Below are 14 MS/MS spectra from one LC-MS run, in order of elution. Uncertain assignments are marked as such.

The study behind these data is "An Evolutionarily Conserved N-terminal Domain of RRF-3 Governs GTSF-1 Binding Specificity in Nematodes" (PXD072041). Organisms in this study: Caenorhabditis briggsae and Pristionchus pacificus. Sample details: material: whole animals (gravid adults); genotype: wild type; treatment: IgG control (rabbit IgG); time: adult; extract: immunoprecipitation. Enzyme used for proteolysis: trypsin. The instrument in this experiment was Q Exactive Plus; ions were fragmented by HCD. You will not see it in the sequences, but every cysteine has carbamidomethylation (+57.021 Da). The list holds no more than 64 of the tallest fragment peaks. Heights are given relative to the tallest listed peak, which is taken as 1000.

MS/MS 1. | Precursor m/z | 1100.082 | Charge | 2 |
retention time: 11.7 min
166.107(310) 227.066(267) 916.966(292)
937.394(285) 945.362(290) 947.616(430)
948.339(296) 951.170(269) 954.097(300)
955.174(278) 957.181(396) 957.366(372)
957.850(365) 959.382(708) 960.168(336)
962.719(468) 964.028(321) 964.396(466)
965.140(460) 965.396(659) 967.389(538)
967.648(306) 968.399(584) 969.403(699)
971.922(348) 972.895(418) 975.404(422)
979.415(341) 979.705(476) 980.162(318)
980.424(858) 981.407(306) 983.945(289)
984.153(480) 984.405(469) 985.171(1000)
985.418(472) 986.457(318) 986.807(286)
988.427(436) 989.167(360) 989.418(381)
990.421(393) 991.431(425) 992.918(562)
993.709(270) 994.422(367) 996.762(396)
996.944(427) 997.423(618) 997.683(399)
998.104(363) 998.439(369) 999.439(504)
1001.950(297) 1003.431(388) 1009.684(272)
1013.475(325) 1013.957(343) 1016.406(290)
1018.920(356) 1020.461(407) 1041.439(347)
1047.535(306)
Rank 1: no confident match

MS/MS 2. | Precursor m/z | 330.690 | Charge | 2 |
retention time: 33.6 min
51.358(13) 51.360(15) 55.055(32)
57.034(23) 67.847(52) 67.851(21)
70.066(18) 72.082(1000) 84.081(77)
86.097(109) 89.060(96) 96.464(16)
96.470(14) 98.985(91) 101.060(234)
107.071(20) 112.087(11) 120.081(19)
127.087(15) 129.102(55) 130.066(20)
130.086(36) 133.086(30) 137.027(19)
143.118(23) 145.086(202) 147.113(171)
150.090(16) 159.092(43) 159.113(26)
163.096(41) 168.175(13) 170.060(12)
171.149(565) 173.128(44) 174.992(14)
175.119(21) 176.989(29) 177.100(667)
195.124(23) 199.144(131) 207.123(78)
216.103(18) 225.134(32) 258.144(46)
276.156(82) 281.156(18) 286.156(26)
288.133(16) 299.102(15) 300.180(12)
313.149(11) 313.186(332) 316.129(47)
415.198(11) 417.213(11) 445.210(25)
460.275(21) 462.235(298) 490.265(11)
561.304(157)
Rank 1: unidentified

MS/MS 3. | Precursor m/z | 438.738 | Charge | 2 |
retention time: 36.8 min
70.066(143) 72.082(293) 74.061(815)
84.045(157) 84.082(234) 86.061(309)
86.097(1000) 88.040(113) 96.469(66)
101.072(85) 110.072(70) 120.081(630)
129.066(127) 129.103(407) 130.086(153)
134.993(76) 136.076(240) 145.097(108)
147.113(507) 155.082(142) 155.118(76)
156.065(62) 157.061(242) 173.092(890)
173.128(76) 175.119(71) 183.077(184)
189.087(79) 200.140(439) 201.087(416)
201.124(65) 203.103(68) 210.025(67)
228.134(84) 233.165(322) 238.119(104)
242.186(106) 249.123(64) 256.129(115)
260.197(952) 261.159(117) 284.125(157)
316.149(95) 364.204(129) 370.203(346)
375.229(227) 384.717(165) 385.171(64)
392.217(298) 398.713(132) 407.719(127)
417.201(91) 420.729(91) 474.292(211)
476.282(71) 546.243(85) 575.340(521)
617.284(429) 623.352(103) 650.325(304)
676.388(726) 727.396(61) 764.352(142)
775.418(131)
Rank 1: TTVDEALK
Assignment confidence: 70%
Next best: STLDAEIK (5%)
Annotation, assuming the first: y1 +K = 147.113, y2 +L = 260.197, y7 = 775.418, b2 +TT = 203.103, b4 +VD = 417.201, b5 +E = 546.243, b6 +A = 617.284, y1-H2O = 129.103, y1-NH3 = 130.086, y2-H2O = 242.186, a1 = 74.061, int. TVD = 316.149, imm(V) = 72.082, imm(E-H2O) = 84.045, imm(K-NH3) = 84.082, imm(L/I) = 86.097, imm(D) = 88.040

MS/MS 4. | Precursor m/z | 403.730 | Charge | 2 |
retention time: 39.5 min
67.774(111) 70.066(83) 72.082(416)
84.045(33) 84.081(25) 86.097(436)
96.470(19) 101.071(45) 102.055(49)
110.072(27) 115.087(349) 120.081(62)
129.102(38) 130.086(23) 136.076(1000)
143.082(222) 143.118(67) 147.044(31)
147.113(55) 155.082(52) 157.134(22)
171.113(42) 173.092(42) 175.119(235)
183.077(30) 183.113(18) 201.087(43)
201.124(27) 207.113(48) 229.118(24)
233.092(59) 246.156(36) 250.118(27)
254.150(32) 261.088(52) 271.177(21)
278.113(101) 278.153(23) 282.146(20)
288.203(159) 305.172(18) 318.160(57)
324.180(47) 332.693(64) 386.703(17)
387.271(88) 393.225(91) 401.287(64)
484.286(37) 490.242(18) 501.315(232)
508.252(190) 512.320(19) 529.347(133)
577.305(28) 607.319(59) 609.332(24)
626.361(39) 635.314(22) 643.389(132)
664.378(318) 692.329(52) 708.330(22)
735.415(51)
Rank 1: AAYNVIR
Assignment confidence: 95%
PTMs: none
Cleavages seen: 6 of 6
Source protein: 39S ribosomal protein L28, mitochondrial (WBGene00106943, A0A2A6D0H0)
Location: 250-256
Order taken from the database: none
Annotation: y1 +R = 175.119, y2 +I = 288.203, y3 +V = 387.271, y4 +N = 501.315, y5 +Y = 664.378, y5(2+) = 332.693, y6 +A = 735.415, b2 +AA = 143.082, y2-NH3 = 271.177, y4-NH3 = 484.286, y5-NH3(2+) = 324.180, a2 = 115.087, a3 = 278.153, int. YN-CO = 250.118, int. YN = 278.113, imm(V) = 72.082, imm(L/I) = 86.097, imm(Y) = 136.076

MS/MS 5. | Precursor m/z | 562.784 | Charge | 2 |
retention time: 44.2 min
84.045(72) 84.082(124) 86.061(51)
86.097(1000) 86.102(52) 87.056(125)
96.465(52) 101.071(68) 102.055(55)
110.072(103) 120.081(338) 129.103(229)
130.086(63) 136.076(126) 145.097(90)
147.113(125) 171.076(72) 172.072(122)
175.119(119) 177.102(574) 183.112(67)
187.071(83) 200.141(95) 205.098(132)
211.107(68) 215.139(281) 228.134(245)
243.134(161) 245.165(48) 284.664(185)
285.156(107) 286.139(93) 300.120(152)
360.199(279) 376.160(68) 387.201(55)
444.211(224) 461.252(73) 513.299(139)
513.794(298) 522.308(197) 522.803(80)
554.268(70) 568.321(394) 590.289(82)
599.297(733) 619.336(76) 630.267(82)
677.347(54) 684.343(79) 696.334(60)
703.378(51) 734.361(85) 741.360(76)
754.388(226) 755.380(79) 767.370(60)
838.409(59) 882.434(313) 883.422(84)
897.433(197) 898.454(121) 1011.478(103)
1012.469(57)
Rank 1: INYDASLNSK
Assignment confidence: 90%
PTMs: none
Cleavages seen: 5 of 9
Source protein: DNA replication licensing factor MCM2 (WBGene00204739, A0A2A6BYN8)
Location: 332-341
Order taken from the database: A5-S9
Annotation: y1 +K = 147.113, y6 = 619.336, y7 +D = 734.361, y8 +Y = 897.433, y9 +N = 1011.478, b2 +IN = 228.134, y1-H2O = 129.103, y1-NH3 = 130.086, b2-NH3 = 211.107, a2 = 200.141, p-NH3(2+) = 554.268, imm(K-NH3) = 84.082, imm(L/I) = 86.097, imm(N) = 87.056, imm(Y) = 136.076

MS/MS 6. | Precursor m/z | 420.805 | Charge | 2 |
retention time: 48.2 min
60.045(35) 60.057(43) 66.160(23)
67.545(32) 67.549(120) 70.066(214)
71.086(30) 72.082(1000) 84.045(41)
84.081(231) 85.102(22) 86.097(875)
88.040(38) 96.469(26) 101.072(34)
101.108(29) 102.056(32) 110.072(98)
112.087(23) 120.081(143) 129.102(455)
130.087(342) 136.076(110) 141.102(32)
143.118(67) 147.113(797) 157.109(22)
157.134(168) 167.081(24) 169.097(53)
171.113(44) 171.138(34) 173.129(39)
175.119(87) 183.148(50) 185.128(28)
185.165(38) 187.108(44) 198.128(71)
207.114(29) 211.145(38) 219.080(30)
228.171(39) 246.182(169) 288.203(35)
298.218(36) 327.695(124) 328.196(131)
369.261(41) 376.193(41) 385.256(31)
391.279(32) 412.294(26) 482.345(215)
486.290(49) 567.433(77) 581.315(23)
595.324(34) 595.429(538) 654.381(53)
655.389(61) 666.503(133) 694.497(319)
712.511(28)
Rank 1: none found

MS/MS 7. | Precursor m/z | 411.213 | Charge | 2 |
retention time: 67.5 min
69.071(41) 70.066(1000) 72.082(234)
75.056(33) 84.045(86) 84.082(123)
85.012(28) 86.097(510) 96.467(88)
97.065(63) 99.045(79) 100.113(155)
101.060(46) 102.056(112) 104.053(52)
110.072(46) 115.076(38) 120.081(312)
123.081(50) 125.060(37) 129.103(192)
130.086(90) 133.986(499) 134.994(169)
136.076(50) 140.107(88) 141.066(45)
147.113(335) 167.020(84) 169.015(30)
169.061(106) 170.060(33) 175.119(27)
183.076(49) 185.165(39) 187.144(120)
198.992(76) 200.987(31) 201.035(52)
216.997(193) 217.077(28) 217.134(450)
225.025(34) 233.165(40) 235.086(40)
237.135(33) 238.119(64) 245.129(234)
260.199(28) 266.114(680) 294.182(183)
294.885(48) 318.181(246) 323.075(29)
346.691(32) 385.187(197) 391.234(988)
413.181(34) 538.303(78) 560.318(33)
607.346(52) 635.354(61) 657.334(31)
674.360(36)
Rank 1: EGPFPFK
Assignment confidence: 98%
PTMs: none
Cleavages seen: 6 of 6
Source protein: Uncharacterized protein (WBGene00092167, A0A2A6BQH8)
Location: 1642-1648
Order taken from the database: none
Annotation: y1 +K = 147.113, y2 +F = 294.182, y3 +P = 391.234, y4 +F = 538.303, y5 +P = 635.354, y5(2+) = 318.181, y6(2+) +G = 346.691, y1-H2O = 129.103, y1-NH3 = 130.086, b2-H2O = 169.061, b3-H2O = 266.114, b4-H2O = 413.181, a1 = 102.056, int. PF-CO = 217.134, int. PF = 245.129, imm(P) = 70.066, imm(E-H2O) = 84.045, imm(K-NH3) = 84.082, imm(F) = 120.081

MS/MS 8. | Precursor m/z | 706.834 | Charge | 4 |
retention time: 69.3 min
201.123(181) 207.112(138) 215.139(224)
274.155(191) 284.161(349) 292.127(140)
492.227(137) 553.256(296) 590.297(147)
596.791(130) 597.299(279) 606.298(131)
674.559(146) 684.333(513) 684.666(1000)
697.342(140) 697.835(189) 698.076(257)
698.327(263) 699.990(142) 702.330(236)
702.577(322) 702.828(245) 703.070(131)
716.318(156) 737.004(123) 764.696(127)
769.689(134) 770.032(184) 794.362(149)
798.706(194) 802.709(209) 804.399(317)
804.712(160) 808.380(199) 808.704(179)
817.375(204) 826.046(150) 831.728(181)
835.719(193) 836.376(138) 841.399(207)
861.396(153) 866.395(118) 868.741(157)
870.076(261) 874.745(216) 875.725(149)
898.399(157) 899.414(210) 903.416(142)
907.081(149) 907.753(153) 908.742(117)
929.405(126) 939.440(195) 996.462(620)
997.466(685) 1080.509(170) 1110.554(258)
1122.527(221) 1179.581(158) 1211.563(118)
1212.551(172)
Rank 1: none found

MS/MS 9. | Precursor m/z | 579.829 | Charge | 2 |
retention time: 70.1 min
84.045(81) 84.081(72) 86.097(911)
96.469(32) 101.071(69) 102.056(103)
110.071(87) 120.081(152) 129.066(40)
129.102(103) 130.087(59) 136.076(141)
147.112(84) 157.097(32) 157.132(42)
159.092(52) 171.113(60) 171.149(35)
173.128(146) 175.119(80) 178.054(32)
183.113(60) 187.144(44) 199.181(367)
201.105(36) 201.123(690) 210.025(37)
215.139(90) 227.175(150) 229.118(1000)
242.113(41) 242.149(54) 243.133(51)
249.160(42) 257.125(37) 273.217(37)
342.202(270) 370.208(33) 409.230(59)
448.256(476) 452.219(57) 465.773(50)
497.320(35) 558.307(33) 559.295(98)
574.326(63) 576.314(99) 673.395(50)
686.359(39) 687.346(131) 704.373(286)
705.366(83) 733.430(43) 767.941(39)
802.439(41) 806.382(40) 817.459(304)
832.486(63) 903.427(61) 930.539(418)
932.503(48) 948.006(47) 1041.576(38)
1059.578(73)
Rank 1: VELLQQPGFK
Assignment confidence: 98%
PTMs: none
Cleavages seen: 7 of 9
Order taken from the database: P7-F9
Annotation: y1 +K = 147.112, y4 +PGF = 448.256, y5 +Q = 576.314, y6 +Q = 704.373, y7 +L = 817.459, y7(2+) = 409.230, y8 +L = 930.539, y8(2+) = 465.773, y9 +E = 1059.578, b2 +VE = 229.118, b3 +L = 342.202, y1-H2O = 129.102, y1-NH3 = 130.087, y6-NH3 = 687.346, y9-H2O = 1041.576, a2 = 201.123, int. LL-CO = 199.181, int. EL-CO = 215.139, int. LL = 227.175, int. LQ = 242.149, int. EL = 243.133, int. QQ = 257.125, int. LQQ = 370.208, imm(E-H2O) = 84.045, imm(K-NH3) = 84.081, imm(L/I) = 86.097, imm(Q) = 101.071, imm(E) = 102.056, imm(F) = 120.081

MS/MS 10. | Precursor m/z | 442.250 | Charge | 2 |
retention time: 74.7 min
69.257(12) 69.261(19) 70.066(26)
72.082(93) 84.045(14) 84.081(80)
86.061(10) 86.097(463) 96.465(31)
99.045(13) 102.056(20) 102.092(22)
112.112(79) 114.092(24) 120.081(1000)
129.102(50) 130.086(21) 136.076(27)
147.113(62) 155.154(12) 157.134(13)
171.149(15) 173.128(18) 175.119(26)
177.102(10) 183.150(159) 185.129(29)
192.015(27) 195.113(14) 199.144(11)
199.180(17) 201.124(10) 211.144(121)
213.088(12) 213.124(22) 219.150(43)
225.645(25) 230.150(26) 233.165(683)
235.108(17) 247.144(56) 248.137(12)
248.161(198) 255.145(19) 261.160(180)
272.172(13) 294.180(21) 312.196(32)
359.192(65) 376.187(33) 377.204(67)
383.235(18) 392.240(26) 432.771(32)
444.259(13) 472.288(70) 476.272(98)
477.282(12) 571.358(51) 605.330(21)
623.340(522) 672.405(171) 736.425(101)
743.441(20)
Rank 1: FLFVETK
Assignment confidence: 95%
PTMs: none
Cleavages seen: 6 of 6
Source protein: Mitochondrial import inner membrane translocase subunit Tim21 (WBGene00106098, A0A2A6CND6)
Location: 183-189
Order taken from the database: none
Annotation: y1 +K = 147.113, y2 +T = 248.161, y3 +E = 377.204, y4 +V = 476.272, y5 +F = 623.340, y6 +L = 736.425, b2 +FL = 261.160, y1-H2O = 129.102, y1-NH3 = 130.086, y2-H2O = 230.150, y3-H2O = 359.192, y5-H2O = 605.330, a2 = 233.165, int. FV-CO = 219.150, int. FV = 247.144, int. FVE = 376.187, imm(V) = 72.082, imm(E-H2O) = 84.045, imm(K-NH3) = 84.081, imm(L/I) = 86.097, imm(E) = 102.056, imm(F) = 120.081

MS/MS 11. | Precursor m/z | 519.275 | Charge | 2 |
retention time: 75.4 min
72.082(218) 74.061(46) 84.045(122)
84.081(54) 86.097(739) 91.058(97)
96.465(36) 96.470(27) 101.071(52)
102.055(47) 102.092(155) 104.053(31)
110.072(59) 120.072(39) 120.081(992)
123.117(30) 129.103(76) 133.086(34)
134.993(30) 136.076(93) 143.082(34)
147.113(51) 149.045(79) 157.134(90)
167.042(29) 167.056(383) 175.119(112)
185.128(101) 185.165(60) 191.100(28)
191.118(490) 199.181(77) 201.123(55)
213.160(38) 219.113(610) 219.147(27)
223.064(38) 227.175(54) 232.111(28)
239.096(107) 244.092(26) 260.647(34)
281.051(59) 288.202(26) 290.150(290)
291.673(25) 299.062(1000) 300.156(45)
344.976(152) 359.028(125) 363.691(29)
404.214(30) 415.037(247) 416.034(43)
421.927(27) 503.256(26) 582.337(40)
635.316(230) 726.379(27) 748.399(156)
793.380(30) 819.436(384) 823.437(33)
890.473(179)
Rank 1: FAALDPTFR
Assignment confidence: 90%
PTMs: none
Cleavages seen: 6 of 8
Source protein: Proline dehydrogenase (WBGene00277116, A0A2A6CBI3)
Location: 64-72
Order taken from the database: P6-F8
Annotation: y1 +R = 175.119, y4(2+) +PTF = 260.647, y5 +D = 635.316, y6 +L = 748.399, y7 +A = 819.436, y8 +A = 890.473, b2 +FA = 219.113, b3 +A = 290.150, y4-NH3 = 503.256, a2 = 191.118, int. AA = 143.082, int. AL-CO = 157.134, int. AL = 185.128, int. ALD = 300.156, imm(T) = 74.061, imm(L/I) = 86.097, imm(F) = 120.081

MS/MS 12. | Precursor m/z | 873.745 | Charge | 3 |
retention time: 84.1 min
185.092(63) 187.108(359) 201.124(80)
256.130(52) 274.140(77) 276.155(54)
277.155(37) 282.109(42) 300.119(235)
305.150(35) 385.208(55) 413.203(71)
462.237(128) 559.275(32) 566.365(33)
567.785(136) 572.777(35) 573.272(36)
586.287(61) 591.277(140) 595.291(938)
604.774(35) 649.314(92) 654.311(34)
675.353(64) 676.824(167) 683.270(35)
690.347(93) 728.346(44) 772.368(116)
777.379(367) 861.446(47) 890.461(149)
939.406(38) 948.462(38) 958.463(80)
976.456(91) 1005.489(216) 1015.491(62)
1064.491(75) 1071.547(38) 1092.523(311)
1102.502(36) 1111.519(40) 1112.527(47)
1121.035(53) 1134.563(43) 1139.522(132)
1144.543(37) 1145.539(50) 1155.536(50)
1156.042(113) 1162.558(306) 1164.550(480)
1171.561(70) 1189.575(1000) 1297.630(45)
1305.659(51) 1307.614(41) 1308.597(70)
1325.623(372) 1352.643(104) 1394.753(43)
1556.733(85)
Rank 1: unidentified

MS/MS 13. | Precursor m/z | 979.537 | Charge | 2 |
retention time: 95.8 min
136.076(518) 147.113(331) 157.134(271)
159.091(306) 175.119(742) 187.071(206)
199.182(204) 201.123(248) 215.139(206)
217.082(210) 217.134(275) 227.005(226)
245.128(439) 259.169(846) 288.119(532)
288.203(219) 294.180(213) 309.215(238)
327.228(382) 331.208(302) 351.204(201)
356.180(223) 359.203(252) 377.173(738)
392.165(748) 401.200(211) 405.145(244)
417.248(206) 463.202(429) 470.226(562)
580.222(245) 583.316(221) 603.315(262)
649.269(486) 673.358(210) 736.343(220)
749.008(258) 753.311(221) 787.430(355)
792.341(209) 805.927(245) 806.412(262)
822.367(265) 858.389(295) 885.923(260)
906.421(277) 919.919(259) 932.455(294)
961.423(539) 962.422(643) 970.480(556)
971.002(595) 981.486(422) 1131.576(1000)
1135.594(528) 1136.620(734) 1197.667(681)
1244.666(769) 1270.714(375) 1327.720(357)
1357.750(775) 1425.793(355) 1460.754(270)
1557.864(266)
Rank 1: SEAISILLCALQELELR
Assignment confidence: 99%
PTMs: only the fixed ones
Cleavages seen: 10 of 16
Source protein: Acetyl-CoA carboxylase (WBGene00095227, A0A2A6CU41)
Location: 568-584
Order taken from the database: S1-E2, S5-I6, C9-L11, Q12-L14
Annotation: y1 +R = 175.119, y2 +L = 288.203, y3 +E = 417.248, y6 +QEL = 787.430, y9 +CAL = 1131.576, y10 +L = 1244.666, y11 +L = 1357.750, y13 +SI = 1557.864, b2 +SE = 217.082, b3 +A = 288.119, b4 +I = 401.200, b5-H2O = 470.226

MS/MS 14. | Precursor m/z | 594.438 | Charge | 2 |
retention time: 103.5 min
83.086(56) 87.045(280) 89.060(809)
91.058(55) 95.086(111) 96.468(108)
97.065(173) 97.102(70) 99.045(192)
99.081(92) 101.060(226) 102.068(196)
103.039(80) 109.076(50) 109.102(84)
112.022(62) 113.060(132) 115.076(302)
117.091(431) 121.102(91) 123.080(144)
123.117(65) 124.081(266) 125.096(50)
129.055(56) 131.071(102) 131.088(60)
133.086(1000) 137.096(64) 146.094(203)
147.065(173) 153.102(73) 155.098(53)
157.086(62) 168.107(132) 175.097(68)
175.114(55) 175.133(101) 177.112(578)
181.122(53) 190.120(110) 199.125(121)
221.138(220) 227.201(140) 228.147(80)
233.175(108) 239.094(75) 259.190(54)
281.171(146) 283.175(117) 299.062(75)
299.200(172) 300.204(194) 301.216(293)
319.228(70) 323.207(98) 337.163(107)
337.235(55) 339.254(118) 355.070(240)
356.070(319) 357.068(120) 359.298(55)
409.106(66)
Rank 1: unidentified